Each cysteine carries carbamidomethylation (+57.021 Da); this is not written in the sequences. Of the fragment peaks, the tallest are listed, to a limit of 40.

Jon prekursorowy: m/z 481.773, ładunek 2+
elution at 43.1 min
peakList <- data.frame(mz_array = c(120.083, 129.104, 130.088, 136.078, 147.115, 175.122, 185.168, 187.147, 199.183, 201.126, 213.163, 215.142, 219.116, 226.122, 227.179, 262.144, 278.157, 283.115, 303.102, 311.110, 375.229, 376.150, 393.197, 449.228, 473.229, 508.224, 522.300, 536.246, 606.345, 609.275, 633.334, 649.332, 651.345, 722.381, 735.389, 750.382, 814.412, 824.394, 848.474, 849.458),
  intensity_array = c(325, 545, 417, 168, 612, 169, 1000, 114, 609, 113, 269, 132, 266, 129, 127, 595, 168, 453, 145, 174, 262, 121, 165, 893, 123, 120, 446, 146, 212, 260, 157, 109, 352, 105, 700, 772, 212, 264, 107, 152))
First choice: LVTLEEMK
Probability correct: 99%
Alternatives: none found
Formula: C42H75N9O14S
Calculated monoisotopic mass: 961.5154 Da
Bond coverage: 6 of 7
Protein's organism: Brochothrix thermosphacta
Neutral mass: 961.531 Da
What each peak is: 147.12 -> y1; 278.16 -> y2; 536.25 -> y4; 649.33 -> y5; 750.38 -> y6; 849.46 -> y7; 213.16 -> b2; 129.10 -> y1-18; 130.09 -> y1-17; 185.17 -> a2; 473.23 -> int. TLEE
Further peaks fit a co-eluting peptide: M[Oxidation]YEFLDK, charge 2, m/z 481.23; its peaks: 262.14 -> y2; 311.11 -> b2; 375.23 -> y3; 522.30 -> y4; 651.35 -> y5; 814.41 -> y6

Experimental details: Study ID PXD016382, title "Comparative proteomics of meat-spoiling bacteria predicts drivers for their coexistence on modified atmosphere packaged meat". Conditions of this sample: material: bacterial cells; medium: meat simulation medium; time: exponential growth phase. Digestion was done with trypsin. Instrument = Q Exactive HF-X; fragmentation = HCD.